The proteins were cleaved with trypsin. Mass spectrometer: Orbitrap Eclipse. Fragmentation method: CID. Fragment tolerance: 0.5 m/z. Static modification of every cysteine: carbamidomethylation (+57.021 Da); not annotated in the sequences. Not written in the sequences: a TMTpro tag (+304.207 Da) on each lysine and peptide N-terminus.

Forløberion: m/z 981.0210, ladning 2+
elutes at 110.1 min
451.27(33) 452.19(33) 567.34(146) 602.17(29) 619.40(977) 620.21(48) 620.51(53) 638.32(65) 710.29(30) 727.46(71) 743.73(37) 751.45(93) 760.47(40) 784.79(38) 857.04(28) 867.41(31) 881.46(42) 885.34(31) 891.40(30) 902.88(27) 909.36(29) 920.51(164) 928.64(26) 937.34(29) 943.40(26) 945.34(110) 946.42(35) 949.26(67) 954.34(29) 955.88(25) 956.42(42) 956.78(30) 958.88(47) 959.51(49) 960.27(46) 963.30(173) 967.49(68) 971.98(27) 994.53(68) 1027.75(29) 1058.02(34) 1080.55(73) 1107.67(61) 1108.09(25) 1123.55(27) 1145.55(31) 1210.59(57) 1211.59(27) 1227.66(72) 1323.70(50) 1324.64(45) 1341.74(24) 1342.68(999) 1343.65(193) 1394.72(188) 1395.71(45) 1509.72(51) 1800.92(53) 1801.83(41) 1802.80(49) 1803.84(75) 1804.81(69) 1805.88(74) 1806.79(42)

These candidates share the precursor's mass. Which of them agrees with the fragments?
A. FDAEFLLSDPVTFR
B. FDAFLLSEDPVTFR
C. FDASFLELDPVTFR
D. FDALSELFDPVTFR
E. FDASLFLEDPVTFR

D

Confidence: 0.99
Assignments: b9 1342.68, y5 619.40, b9 M+1 1343.65, y12 1394.72, b2 567.34, b4 751.45, b7 1080.55, b8 1227.66, y8 994.53, b6 967.49, b3 638.32, y10 1210.59, y13 1509.72, y11 1323.70, y5 M+1 620.21, y12 M+1 1395.71, y7 881.46, b1 452.19, y10 M+1 1211.59, parent-H2O(2+) 971.98, y9 1123.55